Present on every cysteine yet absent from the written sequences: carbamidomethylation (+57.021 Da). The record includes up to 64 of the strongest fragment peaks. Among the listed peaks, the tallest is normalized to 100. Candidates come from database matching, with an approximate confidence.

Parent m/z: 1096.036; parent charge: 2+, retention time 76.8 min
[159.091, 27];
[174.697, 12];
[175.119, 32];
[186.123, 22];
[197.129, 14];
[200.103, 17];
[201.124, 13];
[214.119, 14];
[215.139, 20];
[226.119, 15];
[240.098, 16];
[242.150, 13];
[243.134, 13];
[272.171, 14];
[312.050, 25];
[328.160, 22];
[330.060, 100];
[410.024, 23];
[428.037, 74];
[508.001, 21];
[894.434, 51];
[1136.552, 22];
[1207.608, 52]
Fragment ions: 175.119 y1 +R; 894.434 y8; 1136.552 y10 +EI; 1207.608 y11 +A; 200.103 b2 +AQ; 328.160 b3 +Q; 159.091 imm(W)
Putative peptide: AQQLWDELAEISGEAVFER - probable, 90%
Mods: none; Elemental formula: C97H147N25O33; Theoretical neutral mass: 2190.0593 Da; Share of listed intensity explained: 35%; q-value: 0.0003; Observed mass: 2190.057 Da

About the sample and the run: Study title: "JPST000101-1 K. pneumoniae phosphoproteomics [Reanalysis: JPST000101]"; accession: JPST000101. The sample under study is from Klebsiella pneumoniae. Sample conditions: extract: phosphopeptide enrichment. Proteolytic enzyme: trypsin. The peptides were measured on TripleTOF 5600.